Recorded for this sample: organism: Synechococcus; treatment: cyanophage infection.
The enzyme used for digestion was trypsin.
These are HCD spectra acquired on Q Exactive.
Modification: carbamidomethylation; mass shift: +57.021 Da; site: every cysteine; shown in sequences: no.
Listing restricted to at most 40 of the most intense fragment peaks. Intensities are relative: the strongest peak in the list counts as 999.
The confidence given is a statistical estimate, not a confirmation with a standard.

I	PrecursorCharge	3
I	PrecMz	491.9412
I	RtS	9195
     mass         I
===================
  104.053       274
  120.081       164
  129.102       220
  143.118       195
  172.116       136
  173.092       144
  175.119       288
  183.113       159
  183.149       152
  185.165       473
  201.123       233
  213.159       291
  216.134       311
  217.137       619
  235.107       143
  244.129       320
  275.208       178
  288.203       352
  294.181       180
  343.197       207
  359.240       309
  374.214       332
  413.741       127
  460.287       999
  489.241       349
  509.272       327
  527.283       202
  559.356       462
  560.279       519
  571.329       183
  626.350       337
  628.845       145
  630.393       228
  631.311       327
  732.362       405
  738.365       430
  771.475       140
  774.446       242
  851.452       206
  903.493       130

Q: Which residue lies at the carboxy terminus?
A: R, that is, arginine.

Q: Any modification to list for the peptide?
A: No modification to report.

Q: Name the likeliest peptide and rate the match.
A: {"VLMGGLEGSAVTAIR": "99%"}

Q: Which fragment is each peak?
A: Imm-M at 104.053, y1 at 175.119, a2 at 185.165, b2 at 213.159, y2 at 288.203, AVTA internal at 343.197, y3 at 359.240, y4 at 460.287, y5 at 559.356, b6 at 571.329, y6 at 630.393, y8 at 774.446, y9 at 903.493

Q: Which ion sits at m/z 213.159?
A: m/z 213.159 is due to b2, that is, the first 2 residues (VL), charge 1+.

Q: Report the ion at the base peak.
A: The peak at m/z 460.287 is assigned to y4, which represents the last 4 residues (TAIR), charge 1+.

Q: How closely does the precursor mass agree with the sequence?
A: Expected m/z 491.9413; deviation -0.2 ppm.